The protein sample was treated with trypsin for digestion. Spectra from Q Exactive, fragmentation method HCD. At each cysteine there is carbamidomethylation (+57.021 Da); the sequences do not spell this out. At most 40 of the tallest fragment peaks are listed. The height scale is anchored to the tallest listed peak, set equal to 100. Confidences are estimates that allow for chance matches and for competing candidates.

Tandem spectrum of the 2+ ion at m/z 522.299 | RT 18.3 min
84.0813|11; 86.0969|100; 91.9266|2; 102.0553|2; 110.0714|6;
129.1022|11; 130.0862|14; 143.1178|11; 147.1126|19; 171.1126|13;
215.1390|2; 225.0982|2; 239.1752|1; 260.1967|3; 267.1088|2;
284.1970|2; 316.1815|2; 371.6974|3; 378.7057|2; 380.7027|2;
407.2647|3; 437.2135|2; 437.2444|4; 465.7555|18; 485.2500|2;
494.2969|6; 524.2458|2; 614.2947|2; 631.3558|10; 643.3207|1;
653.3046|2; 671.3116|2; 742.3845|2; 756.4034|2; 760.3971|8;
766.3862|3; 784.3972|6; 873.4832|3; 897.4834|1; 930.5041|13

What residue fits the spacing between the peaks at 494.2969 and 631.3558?
The interval measures 137.0589 and matches histidine (H), residue mass 137.0589.

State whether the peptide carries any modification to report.
Modifications to report: none.

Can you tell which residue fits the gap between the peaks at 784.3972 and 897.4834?
The distance between the peaks is 113.0862, which fits the residue mass of leucine or isoleucine (L/I), 113.0841.

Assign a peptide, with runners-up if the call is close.
IGLEHSFLK
Probability: 0.99

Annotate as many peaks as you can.
  84.0813 imm K-NH3
  86.0969 imm L/I
  102.0553 imm E
  110.0714 imm H
  129.1022 y1-H2O
  130.0862 y1-NH3
  143.1178 a2
  147.1126 y1
  171.1126 b2
  225.0982 internal HS
  260.1967 y2
  267.1088 internal EH
  284.1970 b3
  316.1815 y5++
  371.6974 y6-H2O++
  380.7027 y6++
  407.2647 y3
  437.2135 internal GLEH
  437.2444 y7++
  465.7555 y8++
  485.2500 internal HSFL
  494.2969 y4
  631.3558 y5
  742.3845 y6-H2O
  756.4034 a7
  760.3971 y6
  766.3862 b7-H2O
  784.3972 b7
  873.4832 y7
  897.4834 b8
  930.5041 y8

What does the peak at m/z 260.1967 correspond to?
m/z 260.1967, ion y2, the last 2 residues (LK), charge 1+.